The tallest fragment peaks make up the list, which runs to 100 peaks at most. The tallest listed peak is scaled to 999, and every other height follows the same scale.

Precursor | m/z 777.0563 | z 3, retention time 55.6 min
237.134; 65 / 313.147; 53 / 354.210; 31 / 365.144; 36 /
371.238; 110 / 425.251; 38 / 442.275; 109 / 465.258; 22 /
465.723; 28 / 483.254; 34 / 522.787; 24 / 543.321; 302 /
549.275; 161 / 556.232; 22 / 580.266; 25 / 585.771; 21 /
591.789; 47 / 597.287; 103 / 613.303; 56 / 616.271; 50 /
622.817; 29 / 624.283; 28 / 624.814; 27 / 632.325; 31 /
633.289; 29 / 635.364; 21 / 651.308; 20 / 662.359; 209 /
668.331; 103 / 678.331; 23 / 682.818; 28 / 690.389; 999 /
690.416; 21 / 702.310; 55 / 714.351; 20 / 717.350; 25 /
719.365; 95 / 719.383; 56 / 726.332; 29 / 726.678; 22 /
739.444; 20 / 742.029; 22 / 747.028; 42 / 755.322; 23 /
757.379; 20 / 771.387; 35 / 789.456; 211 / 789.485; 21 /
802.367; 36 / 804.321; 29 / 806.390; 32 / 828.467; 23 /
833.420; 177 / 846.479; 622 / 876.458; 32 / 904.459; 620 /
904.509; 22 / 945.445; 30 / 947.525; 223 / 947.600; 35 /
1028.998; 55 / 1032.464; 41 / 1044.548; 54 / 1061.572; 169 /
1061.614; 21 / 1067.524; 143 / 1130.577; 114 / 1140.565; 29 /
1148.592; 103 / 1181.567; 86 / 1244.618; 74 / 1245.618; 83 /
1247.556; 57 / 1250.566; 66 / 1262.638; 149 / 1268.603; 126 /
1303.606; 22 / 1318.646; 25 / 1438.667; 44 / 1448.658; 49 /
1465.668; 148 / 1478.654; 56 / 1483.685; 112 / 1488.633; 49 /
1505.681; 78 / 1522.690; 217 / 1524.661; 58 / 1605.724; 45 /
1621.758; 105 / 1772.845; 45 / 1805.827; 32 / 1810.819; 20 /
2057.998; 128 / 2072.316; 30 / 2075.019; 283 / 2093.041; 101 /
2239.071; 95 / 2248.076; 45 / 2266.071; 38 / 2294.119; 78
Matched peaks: 690.389 = y_6, 846.479 = y_8, 904.459 = b_9, 543.321 = y_5, 2075.019 = y_20-H2O, 947.525 = y_9, 1522.690 = b_15-H2O, 789.456 = y_7, 662.359 = b_6, 833.420 = b_8, 1061.572 = y_10, 549.275 = b_5, 1262.638 = y_12, 1465.668 = b_14-H2O, 1067.524 = b_10, 1268.603 = b_12, 1130.577 = y_11-H2O, 1483.685 = b_14, 371.238 = y_3, 442.275 = y_4, 1621.758 = b_16-H2O, 1148.592 = y_11, 2093.041 = y_20, 1181.567 = b_11, 1245.618 = y_12-NH3, 1244.618 = y_12-H2O, 237.134 = b_2, 719.383 = b_7, 1044.548 = y_10-NH3, 313.147 = PTN internal, 425.251 = y_4-NH3, 365.144 = YNS internal, 771.387 = prec-NH3(3+), 483.254 = PTNIG internal, 876.458 = a_9, 354.210 = y_3-NH3, 622.817 = y_12-H2O(2+), 682.818 = b_13-H2O(2+), 828.467 = y_8-H2O, 465.258 = y_9-H2O(2+)
Proposed peptides:
#1 HVPTNIGNAYNSNTGVFTAPVR 99%
Mods: none; Formula: C102H157N31O32; Calculated monoisotopic mass: 2328.1611 Da; Mass error: -6.0 ppm; Matched intensity: 72%; Bond coverage: 16 of 21; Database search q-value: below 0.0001; Measured neutral mass: 2328.147 Da

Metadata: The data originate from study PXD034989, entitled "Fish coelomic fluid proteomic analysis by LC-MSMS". The protein sample was treated with trypsin for digestion. Source instrument: timsTOF Pro.